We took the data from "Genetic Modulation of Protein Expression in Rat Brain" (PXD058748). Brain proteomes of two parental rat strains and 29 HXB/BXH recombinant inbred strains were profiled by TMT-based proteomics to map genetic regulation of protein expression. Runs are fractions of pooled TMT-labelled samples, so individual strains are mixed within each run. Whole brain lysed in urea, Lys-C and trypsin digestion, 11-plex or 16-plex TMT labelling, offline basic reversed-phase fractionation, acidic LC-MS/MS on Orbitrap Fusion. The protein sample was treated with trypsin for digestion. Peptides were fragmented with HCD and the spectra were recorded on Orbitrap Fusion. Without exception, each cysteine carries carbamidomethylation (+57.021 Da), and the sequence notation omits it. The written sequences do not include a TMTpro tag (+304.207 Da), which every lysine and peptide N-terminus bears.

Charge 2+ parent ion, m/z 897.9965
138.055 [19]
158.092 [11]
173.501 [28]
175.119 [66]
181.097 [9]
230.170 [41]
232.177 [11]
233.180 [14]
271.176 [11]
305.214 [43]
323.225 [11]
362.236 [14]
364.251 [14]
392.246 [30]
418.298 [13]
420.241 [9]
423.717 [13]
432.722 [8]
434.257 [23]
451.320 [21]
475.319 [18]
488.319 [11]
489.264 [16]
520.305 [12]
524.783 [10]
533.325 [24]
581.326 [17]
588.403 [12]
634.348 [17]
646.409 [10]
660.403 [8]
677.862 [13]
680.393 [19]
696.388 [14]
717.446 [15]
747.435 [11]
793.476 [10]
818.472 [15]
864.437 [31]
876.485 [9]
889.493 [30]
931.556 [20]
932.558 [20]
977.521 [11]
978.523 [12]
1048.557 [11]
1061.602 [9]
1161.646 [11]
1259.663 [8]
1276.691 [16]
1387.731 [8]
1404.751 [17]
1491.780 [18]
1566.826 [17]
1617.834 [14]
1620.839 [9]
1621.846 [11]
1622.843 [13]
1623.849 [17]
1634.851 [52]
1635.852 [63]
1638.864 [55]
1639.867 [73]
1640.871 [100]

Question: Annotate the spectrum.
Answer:
y1-NH3 158.092
y1 175.119
y2-NH3 271.176
intact tag 305.214
a1 364.251
b1 392.246
y4 488.319
b2 520.305
y11²⁺ 581.326
b3 634.348
y6 660.403
y7 747.435
y8 818.472
b5 864.437
y9 931.556
y9 isotope 932.558
b6 977.521
b6 isotope 978.523
b7 1048.557
y11 1161.646

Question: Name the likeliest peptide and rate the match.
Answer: SQNTELASTASLLR - 0.99

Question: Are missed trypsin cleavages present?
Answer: No missed cleavages.

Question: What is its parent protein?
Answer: Transcription factor JunD (Jund, P52909), residues 299 to 312.

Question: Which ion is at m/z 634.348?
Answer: The ion b3 accounts for m/z 634.348: the first 3 residues (SQN), charge 1+.